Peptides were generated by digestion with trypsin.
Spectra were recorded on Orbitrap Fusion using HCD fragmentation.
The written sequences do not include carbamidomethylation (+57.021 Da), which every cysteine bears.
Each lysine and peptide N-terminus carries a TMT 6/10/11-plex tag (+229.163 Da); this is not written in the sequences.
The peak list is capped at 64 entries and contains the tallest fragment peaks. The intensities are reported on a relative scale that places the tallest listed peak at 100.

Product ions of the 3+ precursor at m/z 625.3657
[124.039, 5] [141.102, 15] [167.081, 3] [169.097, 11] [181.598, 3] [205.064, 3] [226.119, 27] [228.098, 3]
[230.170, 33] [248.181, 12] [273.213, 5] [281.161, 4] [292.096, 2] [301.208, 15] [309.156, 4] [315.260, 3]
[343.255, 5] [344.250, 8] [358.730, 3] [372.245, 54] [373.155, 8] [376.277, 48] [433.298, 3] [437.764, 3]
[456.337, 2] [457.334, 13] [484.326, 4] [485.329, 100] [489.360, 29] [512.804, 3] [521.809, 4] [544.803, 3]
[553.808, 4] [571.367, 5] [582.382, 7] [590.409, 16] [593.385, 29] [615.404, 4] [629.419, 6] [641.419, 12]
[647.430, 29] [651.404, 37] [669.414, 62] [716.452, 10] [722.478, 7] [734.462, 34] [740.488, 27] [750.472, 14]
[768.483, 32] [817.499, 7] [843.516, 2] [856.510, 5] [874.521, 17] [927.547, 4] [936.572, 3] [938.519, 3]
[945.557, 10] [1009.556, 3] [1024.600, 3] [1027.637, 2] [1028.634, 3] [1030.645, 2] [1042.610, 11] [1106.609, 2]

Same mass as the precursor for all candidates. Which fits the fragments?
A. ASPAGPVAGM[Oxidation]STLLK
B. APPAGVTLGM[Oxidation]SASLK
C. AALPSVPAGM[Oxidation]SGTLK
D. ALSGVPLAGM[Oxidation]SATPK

C, peptide AALPSVPAGM[Oxidation]SGTLK.

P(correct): 99%
Assignments:
ion	m/z
int PA-28	141.102
int PA	169.097
int GM[Oxidation]	205.064
int PAG	226.119
tag ion	230.170
a1	273.213
int GM[Oxidation]S	292.096
b1	301.208
a2	344.250
y5-18^2	358.730
b2	372.245
int PAGM[Oxidation]	373.155
y1	376.277
a3	457.334
b3	485.329
y2	489.360
y9-64^2	521.809
y9-18^2	544.803
y9^2	553.808
b4	582.382
y3	590.409
y4-18	629.419
a5	641.419
y4	647.430
b5-18	651.404
b5	669.414
y5-18	716.452
y5	734.462
a6	740.488
b6-18	750.472
b6	768.483
y6-64	817.499
y7-64	874.521
b8	936.572
y7	938.519
y8-64	945.557
y8	1009.556
y9-64	1042.610
y9	1106.609